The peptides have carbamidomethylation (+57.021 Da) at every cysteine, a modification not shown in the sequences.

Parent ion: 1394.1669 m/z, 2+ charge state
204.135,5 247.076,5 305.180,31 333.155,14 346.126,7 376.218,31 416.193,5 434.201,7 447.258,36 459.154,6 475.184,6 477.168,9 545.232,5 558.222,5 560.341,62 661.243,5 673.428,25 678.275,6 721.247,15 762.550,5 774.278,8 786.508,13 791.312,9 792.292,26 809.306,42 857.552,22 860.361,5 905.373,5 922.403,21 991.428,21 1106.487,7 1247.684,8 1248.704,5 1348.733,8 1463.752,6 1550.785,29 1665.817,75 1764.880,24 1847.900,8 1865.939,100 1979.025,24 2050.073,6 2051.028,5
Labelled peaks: y2 +GK (204.135) | y3 +T (305.180) | y4 +A (376.218) | y5 +A (447.258) | y6 +L (560.341) | y7 +I (673.428) | y8 +L (786.508) | y9 +A (857.552) | y13 (1247.684) | y14 +T (1348.733) | y15 +D (1463.752) | y16 +S (1550.785) | y17 +D (1665.817) | y18 +V (1764.880) | y19 +T (1865.939) | y20 +I (1979.025) | y21 +A (2050.073) | b2 +MD (247.076) | b4 +ET (477.168) | b7 +FNA (809.306) | b8 +I (922.403) | y19-H2O (1847.900) | b4-H2O (459.154) | b6-NH3 (721.247) | b7-H2O (791.312) | b7-NH3 (792.292) | b8-NH3 (905.373) | FNA internal (333.155) | DET internal (346.126) | TFNA internal (434.201)
Best hit: MDETFNAITVDSDTSTSDALILAATGK (secure)
Modified residues: none | Elemental formula: C117H191N29O47S | Precursor mass error: +0.9 ppm | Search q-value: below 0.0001 | Source protein: Arginine biosynthesis bifunctional protein ArgJ (argJ, A1B590) | Position in protein: 274-300 | Species: Paracoccus denitrificans | Measured neutral mass: 2786.319 Da | Order not shown by the fragments: M1-D2, E3-T4, F5-N6, S15-D18, G26-K27

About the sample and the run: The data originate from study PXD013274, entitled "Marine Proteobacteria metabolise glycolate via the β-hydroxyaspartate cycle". Organism of origin: Paracoccus denitrificans PD1222. Conditions of this sample: strain: PD1222; material: cells; time: mid-exponential phase; extract: SDS lysate, tryptic peptides (SP3). The proteins were cleaved with trypsin. Spectrometer: Q Exactive.